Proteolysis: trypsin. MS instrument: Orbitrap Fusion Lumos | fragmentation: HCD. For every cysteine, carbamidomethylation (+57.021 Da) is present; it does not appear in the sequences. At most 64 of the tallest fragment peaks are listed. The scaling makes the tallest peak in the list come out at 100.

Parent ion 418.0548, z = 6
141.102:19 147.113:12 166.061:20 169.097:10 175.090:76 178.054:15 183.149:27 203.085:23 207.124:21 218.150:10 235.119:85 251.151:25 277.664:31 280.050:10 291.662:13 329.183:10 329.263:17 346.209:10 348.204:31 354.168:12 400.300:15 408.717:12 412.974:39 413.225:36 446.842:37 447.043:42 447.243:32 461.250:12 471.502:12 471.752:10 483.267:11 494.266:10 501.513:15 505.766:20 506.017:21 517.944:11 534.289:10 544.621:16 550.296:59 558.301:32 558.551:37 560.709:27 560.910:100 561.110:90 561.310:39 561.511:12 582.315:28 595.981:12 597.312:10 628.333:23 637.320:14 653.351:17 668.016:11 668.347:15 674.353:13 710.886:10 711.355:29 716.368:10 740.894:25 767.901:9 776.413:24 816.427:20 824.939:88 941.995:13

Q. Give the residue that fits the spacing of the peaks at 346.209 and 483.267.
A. The two peaks differ by 137.058; this matches histidine (H), residue mass 137.059.

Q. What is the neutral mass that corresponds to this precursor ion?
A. Evaluating 6 × (m/z − 1.00728) gives 2502.285 Da.

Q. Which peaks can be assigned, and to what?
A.
147.113 y1
218.150 y2
346.209 y3
483.267 y4
597.312 y5
711.355 y6
776.413 y14(2+)
517.944 y14(3+)
824.939 y15(2+)
550.296 y15(3+)
595.981 y16(3+)
941.995 y17(2+)
628.333 y17(3+)
203.085 b2
740.894 b14(2+)
494.266 b14(3+)
674.353 b19(3+)
329.183 y3-NH3
767.901 y14-NH3(2+)
816.427 y15-NH3(2+)
175.090 a2
348.204 internal PLH
413.225 internal MAPL
582.315 internal PLHPH

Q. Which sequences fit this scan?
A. AMAPLHPHPAGMRINVVNNHQAK (prob. 99%)

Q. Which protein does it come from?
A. Polymerase delta-interacting protein 3 (POLDIP3, Q9BY77, Homo sapiens), residues 156 to 178.

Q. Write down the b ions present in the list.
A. b2, b14 and b19.